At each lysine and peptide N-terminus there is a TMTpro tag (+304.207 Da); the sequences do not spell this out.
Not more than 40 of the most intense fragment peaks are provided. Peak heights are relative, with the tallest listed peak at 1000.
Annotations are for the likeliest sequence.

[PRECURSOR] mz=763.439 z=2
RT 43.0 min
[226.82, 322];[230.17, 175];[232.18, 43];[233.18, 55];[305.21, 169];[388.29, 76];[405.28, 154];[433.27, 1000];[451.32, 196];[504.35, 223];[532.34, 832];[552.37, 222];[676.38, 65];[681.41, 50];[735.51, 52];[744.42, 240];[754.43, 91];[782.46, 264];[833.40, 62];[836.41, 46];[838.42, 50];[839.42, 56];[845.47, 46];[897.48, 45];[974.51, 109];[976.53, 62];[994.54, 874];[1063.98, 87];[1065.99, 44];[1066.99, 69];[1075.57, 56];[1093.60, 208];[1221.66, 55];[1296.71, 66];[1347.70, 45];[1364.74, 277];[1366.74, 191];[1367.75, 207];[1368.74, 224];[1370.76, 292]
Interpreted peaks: 451.32 = y(1), 552.37 = y(2), 681.41 = y(3), 782.46 = y(4), 897.48 = y(5), 994.54 = y(6), 1093.60 = y(7), 433.27 = b(1), 532.34 = b(2), 744.42 = b(4), 845.47 = b(5), 974.51 = b(6), 976.53 = y(6)-18, 405.28 = a(1), 504.35 = a(2), 754.43 = precursor-18^2+, 305.21 = tag ion
First choice: QVPDTETK
Conf.: 0.99
Elemental formula: C54[13C]14H114N12[15N]4O22; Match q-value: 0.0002; Protein's organism: Bdellovibrio bacteriovorus

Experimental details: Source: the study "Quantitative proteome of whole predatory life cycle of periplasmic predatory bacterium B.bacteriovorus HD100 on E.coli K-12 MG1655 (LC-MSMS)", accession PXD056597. Taxonomy: Bdellovibrio bacteriovorus HD100. Sample conditions: strain: HD100 and K-12 MG1655; material: cell pellet; genotype: wild type; medium: Ca/HEPES buffer. The digestion used trypsin. Acquisition instrument: Orbitrap Fusion Lumos.